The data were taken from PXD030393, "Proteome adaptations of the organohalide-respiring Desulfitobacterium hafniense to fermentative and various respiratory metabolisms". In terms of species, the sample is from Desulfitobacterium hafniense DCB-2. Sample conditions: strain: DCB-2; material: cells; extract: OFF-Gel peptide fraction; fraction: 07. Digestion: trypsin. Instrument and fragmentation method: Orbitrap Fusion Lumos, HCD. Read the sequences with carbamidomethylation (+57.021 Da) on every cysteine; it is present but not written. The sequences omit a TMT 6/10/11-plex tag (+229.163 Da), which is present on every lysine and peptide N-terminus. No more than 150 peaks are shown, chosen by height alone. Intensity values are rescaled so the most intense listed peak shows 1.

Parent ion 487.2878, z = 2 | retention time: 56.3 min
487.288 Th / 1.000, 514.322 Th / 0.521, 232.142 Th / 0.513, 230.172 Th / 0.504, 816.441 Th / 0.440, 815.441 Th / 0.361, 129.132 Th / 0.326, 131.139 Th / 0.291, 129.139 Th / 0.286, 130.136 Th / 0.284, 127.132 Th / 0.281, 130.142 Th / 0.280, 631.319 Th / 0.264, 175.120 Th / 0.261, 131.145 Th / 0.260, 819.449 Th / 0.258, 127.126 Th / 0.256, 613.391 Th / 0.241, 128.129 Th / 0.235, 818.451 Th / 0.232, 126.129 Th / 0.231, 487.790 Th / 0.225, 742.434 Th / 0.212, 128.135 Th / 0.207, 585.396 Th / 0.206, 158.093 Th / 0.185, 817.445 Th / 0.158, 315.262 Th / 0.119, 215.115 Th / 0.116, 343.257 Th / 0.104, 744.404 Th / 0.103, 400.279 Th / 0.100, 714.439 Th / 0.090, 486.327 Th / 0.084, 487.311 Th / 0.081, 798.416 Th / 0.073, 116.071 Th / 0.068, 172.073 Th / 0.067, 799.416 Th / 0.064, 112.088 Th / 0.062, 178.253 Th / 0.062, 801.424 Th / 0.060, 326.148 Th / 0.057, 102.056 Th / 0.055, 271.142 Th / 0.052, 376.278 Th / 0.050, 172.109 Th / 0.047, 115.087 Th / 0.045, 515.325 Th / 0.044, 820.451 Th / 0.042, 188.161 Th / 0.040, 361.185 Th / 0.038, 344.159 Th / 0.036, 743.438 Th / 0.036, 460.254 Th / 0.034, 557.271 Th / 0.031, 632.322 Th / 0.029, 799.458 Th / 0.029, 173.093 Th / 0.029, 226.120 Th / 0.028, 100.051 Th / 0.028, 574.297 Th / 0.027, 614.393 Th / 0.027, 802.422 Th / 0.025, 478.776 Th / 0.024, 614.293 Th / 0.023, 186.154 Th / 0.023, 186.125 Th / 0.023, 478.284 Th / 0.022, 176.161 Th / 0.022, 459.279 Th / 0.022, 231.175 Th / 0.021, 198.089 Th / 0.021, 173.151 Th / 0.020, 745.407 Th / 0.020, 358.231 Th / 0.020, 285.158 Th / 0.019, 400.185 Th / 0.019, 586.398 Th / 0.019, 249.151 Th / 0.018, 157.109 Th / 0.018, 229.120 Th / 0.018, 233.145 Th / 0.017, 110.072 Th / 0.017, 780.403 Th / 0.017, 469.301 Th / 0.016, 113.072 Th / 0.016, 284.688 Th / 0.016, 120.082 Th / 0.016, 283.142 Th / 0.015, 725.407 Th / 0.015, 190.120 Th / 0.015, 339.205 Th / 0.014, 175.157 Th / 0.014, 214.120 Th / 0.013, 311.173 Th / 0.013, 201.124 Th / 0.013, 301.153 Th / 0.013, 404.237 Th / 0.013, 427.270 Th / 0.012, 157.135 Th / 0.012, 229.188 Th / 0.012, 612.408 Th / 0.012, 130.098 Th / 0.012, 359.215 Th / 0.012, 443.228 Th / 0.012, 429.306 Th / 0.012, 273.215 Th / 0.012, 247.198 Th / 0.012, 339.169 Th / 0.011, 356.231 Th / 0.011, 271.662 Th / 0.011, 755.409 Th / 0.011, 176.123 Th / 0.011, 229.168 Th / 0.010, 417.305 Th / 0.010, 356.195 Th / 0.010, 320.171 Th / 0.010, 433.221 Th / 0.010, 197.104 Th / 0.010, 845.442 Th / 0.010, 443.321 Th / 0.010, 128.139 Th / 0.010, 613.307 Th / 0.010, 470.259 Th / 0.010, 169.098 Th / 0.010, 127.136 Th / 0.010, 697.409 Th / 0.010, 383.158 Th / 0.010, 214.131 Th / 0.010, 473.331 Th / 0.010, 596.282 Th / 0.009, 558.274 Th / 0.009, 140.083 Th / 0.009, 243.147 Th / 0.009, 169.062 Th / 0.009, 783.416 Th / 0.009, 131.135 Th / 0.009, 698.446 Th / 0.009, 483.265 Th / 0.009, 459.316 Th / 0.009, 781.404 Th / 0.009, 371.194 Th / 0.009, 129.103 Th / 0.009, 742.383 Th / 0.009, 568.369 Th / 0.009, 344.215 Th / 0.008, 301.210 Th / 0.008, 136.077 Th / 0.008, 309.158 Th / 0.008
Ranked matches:
1. LGNVEGR (70%)
2. anything else (30%)
Observed mass: 972.561 Da
Fragment annotation: 102.056 = imm. E, 112.088 = imm. R-NH3, 126.129 = reporter ion, 127.126 = reporter ion, 127.132 = reporter ion, 127.136 = reporter ion, 128.129 = reporter ion, 128.135 = reporter ion, 128.139 = reporter ion, 129.132 = reporter ion, 129.139 = reporter ion, 130.136 = reporter ion, 130.142 = reporter ion, 131.135 = reporter ion, 131.139 = reporter ion, 131.145 = reporter ion, 157.109 = y1-H2O+, 158.093 = y1-NH3+, 172.073 = internal GN, 175.120 = y1+, 176.123 = y1+ M+1, 186.125 = internal NV-CO, 201.124 = internal VE-CO, 214.120 = internal NV, 214.131 = y2-H2O+, 215.115 = y2-NH3+, 229.120 = internal VE, 230.172 = tag ion, 231.175 = tag ion M+1, 232.142 = y2+, 233.145 = y2+ M+1, 271.142 = internal GNV, 315.262 = a1+, 343.257 = b1+, 344.159 = y3-NH3+, 361.185 = y3+, 400.185 = internal GNVE, 400.279 = b2+, 443.228 = y4-NH3+, 460.254 = y4+, 478.284 = parent-H2O++, 478.776 = parent-NH3++, 487.288 = parent++, 487.790 = parent++ M+1, 514.322 = b3+, 515.325 = b3+ M+1, 557.271 = y5-NH3+, 558.274 = y5-NH3+ M+1, 574.297 = y5+, 585.396 = a4+, 586.398 = a4+ M+1, 613.307 = y6-H2O+, 613.391 = b4+, 614.293 = y6-NH3+, 614.393 = b4+ M+1, 631.319 = y6+, 632.322 = y6+ M+1, 714.439 = a5+, 725.407 = b5-NH3+, 742.434 = b5+, 743.438 = b5+ M+1, 799.458 = b6+